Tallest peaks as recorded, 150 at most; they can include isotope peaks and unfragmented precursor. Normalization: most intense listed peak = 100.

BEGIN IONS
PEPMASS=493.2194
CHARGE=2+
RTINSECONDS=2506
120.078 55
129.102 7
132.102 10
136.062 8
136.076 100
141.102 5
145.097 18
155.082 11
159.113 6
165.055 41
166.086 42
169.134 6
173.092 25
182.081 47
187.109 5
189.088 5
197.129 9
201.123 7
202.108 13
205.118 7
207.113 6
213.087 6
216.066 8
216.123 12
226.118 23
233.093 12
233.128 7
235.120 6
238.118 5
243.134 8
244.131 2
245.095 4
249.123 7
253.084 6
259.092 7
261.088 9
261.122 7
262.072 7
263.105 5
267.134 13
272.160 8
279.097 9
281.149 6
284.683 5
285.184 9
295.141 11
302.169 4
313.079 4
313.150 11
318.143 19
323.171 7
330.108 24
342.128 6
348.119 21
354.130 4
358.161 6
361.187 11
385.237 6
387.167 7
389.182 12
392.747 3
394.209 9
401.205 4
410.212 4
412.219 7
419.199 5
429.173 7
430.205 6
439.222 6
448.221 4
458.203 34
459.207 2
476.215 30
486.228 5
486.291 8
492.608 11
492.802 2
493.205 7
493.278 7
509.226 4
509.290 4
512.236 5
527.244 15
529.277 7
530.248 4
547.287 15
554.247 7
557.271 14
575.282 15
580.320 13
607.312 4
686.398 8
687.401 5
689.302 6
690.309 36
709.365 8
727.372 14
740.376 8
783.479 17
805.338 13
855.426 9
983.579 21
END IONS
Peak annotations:
136.076,imm Y
182.081,y1
226.118,internal PGA
233.128,a2
261.122,b2
279.097,y2-NH3
313.150,internal PGAS
318.143,b3
361.187,a4
389.182,b4
412.219,internal PGASV
448.221,a5
458.203,b5-H2O
459.207,b5-H2O isotope
476.215,b5
527.244,internal PGASVD
547.287,a6
557.271,b6-H2O
575.282,b6
690.309,b7
805.338,y8-NH3
Possible identities:
  YPGASVDNY - confident
Theoretical neutral mass: 984.4189 Da
Error: +5.4 ppm
Explained intensity: 36%
Bonds covered: 7 of 8
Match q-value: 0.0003
Measured neutral mass: 984.424 Da

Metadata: Sample species: Homo sapiens. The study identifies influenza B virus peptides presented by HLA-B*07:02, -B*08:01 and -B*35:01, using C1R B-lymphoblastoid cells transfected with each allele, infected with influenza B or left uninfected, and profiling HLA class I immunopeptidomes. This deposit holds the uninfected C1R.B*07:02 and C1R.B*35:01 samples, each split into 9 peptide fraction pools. Sample conditions: strain: C1R.B*35:01; material: B-lymphoblastoid cells; genotype: transfected with HLA-B*35:01; treatment: uninfected; extract: HLA class I peptides immunopurified with W6/32 antibody; fraction: pool 1. Sample preparation did not include digestion with a protease. What were the spectra measured on? Q Exactive.